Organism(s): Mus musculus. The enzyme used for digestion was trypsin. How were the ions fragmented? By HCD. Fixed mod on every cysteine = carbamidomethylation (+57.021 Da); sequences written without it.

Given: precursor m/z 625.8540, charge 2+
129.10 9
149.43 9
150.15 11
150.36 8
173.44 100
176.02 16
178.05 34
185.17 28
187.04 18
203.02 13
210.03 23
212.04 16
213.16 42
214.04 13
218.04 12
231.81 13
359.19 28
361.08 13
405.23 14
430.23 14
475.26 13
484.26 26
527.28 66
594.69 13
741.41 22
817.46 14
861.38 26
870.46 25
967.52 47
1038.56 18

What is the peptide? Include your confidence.
VLAPETIPAPDK, probability 0.99

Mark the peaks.
y1-H2O at 129.10; a2 at 185.17; b2 at 213.16; y3 at 359.19; y4 at 430.23; y9-H2O^2+ at 475.26; y9^2+ at 484.26; y5 at 527.28; y7 at 741.41; y8 at 870.46; y9 at 967.52; y10 at 1038.56

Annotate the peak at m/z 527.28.
m/z 527.28: y5, the last 5 residues (PAPDK), charge 1+.

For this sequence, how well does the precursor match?
m/z (calc) = 625.8532; error = +1.3 ppm.